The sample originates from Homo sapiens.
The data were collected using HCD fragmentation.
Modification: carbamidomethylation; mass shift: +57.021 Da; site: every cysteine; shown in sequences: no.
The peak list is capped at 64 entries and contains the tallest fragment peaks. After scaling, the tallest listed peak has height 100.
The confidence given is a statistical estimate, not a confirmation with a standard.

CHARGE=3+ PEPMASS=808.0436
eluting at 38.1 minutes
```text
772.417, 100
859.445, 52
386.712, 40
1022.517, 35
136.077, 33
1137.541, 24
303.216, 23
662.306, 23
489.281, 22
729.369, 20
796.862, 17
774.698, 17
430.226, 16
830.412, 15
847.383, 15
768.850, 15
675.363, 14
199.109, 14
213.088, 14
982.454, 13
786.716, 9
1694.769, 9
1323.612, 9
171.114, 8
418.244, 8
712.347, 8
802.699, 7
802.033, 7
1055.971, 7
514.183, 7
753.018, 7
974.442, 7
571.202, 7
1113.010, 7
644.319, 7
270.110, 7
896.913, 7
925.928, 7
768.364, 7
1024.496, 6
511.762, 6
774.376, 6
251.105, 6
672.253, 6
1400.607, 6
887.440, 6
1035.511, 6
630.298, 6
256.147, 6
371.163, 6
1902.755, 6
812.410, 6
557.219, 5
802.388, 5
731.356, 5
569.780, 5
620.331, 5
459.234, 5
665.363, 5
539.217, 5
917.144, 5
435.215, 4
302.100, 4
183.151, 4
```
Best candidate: TPIM[+15.9949]NGVTGPDGEDYSPWADRK
Estimated confidence: 0.99
Could also be: -
PTMs: oxidation on M4; Molecular formula: C104H156N28O37S; Intensity explained: 77%; Cleavages seen: 16 of 21; Taxon: Homo sapiens; Measured neutral mass: 2421.109 Da; Residues whose order the peaks leave open: T1-P2, N5-G6, P10-D11, G12-E13, R21-K22
Marked peaks:
303.22,y2+
418.24,y3+
489.28,y4+
675.36,y5+
772.42,y6+
386.71,y6++
859.45,y7+
430.23,y7++
1022.52,y8+
511.76,y8++
1137.54,y9+
1323.61,y11+
662.31,y11++
796.86,y14++
847.38,y15++
896.91,y16++
982.45,y18++
1055.97,y19++
199.11,b2+
459.23,b4+
630.30,b6+
729.37,b7+
830.41,b8+
887.44,b9+
1400.61,b14+
665.36,b7-CH4SO+
712.35,b7-NH3+
812.41,b8-H2O+
171.11,a2+
786.72,precursor-CH4SO+++
802.03,precursor-H2O+++
213.09,internal-PD
251.11,internal-YS
270.11,internal-GPD
302.10,internal-DGE
514.18,internal-PDGED
136.08,immonium Y